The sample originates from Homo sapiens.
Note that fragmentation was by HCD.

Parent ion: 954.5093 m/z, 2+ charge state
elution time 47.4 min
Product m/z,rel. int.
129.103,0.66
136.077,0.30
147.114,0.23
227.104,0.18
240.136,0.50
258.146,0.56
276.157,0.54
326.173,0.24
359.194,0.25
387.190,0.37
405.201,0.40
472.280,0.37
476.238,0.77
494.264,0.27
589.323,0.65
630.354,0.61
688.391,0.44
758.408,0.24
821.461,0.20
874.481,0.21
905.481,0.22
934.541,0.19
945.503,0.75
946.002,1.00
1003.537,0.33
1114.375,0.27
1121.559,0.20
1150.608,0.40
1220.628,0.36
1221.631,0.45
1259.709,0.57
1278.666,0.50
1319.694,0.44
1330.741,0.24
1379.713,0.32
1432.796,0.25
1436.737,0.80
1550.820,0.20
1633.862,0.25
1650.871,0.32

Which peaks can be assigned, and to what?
[(147.114, "y1+"), (276.157, "y2+"), (405.201, "y3+"), (476.238, "y4+"), (589.323, "y5+"), (688.391, "y6+"), (1003.537, "y9+"), (1150.608, "y10+"), (1278.666, "y12+"), (1379.713, "y13+"), (1436.737, "y14+"), (1650.871, "y16+"), (258.146, "b2+"), (359.194, "b3+"), (472.280, "b4+"), (630.354, "b6+"), (758.408, "b8+"), (905.481, "b9+"), (1121.559, "b11+"), (1220.628, "b12+"), (1319.694, "b13+"), (129.103, "y1-H2O+"), (387.190, "y3-H2O+"), (240.136, "b2-H2O+"), (945.503, "precursor-H2O++"), (946.002, "precursor-NH3++"), (1221.631, "b12+ isotope")]

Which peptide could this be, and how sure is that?
KETLGTGAFSEVVLAEEK, probability 99%

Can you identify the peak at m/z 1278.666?
What appears at m/z 1278.666 is y12+, namely the last 12 residues (GAFSEVVLAEEK), charge 1+.

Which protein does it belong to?
Calcium/calmodulin-dependent protein kinase type 1D (CAMK1D, Q8IU85), residues 26 to 43.

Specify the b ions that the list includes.
b2, b3, b4, b6, b8, b9, b11, b12 and b13.

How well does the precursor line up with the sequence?
The deviation from the calculated m/z of 954.5017 is +8.0 ppm.